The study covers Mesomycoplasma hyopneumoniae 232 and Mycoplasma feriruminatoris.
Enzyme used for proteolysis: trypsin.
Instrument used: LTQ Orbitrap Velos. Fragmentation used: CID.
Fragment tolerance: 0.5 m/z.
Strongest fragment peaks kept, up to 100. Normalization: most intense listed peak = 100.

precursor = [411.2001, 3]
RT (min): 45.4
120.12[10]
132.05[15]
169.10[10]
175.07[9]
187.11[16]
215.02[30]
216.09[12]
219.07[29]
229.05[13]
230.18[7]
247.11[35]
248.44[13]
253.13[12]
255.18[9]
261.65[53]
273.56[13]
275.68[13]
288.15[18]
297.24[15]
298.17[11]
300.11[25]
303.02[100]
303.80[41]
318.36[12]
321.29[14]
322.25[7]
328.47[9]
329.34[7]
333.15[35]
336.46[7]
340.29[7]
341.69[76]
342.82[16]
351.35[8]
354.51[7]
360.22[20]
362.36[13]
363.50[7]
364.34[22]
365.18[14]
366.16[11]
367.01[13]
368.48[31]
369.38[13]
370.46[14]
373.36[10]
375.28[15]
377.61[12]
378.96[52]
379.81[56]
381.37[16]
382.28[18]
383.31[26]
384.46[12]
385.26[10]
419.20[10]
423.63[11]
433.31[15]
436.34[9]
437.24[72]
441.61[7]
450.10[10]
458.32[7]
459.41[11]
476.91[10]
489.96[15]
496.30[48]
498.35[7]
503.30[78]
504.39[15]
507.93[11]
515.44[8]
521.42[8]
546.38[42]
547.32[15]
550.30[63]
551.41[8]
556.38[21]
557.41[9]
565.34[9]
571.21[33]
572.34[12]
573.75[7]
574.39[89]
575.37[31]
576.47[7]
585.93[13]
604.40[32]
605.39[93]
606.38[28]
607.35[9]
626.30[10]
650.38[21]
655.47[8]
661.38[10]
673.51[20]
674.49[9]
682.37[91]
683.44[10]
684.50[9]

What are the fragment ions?
- 275.68: b5(2+)
- 333.15: y3
- 341.69: y5(2+)
- 419.20: b4-H2O
- 437.24: b4
- 496.30: y4
- 550.30: b5
- 551.41: b5 iso1
- 682.37: y5
- 683.44: y5 iso1

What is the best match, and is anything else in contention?
NHNAIWYADK
Estimated confidence: near certain

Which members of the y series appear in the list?
y3, y4 and y5.

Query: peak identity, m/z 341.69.
m/z 341.69 is due to y5(2+), that is, the last 5 residues (WYADK), charge 2+.